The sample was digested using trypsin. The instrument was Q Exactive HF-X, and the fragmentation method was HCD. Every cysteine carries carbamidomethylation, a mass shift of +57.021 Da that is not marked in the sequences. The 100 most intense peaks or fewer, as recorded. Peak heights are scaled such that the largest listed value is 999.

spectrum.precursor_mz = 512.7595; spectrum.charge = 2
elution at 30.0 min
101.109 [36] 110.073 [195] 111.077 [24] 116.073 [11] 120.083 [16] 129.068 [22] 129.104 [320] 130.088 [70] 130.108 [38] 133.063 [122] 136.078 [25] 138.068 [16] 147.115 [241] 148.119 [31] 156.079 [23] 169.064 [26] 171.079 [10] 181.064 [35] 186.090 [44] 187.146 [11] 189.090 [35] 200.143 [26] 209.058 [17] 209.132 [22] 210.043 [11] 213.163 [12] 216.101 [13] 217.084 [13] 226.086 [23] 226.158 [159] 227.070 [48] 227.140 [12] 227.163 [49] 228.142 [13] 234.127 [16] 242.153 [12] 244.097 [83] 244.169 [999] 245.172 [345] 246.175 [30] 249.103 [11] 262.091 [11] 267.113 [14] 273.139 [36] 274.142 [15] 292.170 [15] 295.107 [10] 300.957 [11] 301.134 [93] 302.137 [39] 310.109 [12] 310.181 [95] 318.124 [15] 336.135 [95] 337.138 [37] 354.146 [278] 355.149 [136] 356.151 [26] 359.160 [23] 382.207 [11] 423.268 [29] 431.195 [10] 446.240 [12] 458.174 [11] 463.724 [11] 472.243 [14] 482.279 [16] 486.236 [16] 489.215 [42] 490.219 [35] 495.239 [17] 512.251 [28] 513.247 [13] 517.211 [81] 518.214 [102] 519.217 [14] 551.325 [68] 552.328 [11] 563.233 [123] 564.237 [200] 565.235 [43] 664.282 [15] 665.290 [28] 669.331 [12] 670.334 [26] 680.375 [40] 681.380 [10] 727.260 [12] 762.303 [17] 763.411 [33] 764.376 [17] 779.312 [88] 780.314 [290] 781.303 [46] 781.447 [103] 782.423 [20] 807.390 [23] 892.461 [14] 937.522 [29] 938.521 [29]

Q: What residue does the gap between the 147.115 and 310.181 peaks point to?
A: The interval measures 163.066 and matches tyrosine (Y), residue mass 163.063.

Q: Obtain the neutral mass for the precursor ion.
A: Mass (neutral) 1023.504 Da, computed as (m/z − 1.00728) × 2.

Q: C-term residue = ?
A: K, lysine.

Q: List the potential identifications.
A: DQTEGAIYK - 99%

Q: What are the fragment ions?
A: y1 = 147.115, y2 = 310.181, y3 = 423.268, y5 = 551.325, y6 = 680.375, b2 = 244.097, y1-18 = 129.104, y1-17 = 130.088, y2-18 = 292.170, y7-18 = 763.411, y7-18^2 = 382.207, y8-17 = 892.461, y8-18^2 = 446.240, b2-18 = 226.086, b2-17 = 227.070, a2 = 216.101, imm(K) = 101.109, imm(Y) = 136.078, y1-18 M+1 = 130.108, y1 M+1 = 148.119, y5 M+1 = 552.328, y6 M+1 = 681.380

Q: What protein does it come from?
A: Lipid II isoglutaminyl synthase (glutamine-hydrolyzing) subunit GatD (gatD, A0AAW8R8M7, Carnobacterium divergens), residues 177 to 185.